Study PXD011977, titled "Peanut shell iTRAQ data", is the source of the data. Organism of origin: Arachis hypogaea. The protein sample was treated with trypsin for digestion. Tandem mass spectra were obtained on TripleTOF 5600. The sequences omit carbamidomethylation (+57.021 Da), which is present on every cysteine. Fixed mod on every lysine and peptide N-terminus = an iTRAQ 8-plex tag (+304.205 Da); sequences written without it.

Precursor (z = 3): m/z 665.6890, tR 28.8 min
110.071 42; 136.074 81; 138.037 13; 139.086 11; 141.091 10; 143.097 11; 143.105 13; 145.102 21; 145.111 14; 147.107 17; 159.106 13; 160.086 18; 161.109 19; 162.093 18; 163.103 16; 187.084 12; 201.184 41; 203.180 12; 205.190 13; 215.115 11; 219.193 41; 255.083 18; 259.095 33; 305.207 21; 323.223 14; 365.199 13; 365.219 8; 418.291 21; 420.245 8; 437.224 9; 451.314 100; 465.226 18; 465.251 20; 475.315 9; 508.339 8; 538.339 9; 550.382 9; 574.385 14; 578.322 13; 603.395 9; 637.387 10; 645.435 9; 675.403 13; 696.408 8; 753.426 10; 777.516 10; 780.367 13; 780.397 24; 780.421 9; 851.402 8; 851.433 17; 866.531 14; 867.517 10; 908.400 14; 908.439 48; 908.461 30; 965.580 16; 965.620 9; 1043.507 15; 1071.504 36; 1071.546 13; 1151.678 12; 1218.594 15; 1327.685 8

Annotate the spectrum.
136.074 imm. Y
451.314 y1
465.251 b1
550.382 y2
578.322 b2
777.516 y4
780.397 b4
851.433 b5
908.439 b6
1043.507 a7
1071.504 b7
1218.594 b8

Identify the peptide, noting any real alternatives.
CISDAGYFINVK
Est. probability: 0.99
Not ruled out: none

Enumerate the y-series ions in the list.
y1, y2 and y4.

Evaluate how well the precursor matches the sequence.
Calculation gives m/z 665.6992, hence an error of -15.3 ppm.

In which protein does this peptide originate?
Pectin acetylesterase (Ahy_A01g003776, A0A445ETU5), residues 267 to 278; it is shared, with other genes numbering 1.